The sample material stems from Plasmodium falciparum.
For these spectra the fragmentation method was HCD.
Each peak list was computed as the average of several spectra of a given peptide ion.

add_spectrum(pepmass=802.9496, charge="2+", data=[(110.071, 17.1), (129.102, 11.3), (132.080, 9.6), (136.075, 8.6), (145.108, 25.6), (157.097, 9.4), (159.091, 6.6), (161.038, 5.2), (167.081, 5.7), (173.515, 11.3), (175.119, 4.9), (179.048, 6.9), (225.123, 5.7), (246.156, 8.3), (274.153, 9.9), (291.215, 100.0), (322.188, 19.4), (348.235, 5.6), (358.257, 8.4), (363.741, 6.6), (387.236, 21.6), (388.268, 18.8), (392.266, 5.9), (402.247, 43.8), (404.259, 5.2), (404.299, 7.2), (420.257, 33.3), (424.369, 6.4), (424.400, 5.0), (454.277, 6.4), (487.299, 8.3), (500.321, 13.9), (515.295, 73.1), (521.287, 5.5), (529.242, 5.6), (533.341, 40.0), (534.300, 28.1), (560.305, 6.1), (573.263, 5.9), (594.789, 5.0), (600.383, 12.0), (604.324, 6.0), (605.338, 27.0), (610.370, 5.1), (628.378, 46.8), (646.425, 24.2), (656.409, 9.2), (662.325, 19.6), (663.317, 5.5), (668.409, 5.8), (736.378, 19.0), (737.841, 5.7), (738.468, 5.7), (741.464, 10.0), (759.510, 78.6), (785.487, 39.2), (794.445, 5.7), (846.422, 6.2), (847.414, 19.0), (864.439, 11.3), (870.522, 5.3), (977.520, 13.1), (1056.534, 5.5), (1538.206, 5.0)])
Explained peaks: 291.215 y1 +K[iTRAQ4plex] | 420.257 y2 +E | 534.300 y3 +N | 605.338 y4 +A | 736.378 y5 +M | 864.439 y6 +Q | 977.520 y7 +L | 274.153 b1 +[iTRAQ4plex]-E | 387.236 b2 +I | 515.295 b3 +Q | 628.378 b4 +L | 741.464 b5 +L | 402.247 y2-H2O | 846.422 y6-H2O | 847.414 y6-NH3 | 610.370 b4-H2O | 246.156 a1 | 487.299 a3 | 600.383 a4 | 145.108 tag ion
Putative peptide: [iTRAQ4plex]-EIQLLQMANEK[iTRAQ4plex], very strong, 99%
Mods: an iTRAQ 4-plex tag on the N-terminus and an iTRAQ 4-plex tag on K11
Theoretical neutral mass: 1603.8847 Da
Intensity explained: 51%
Residues the ladder does not order: none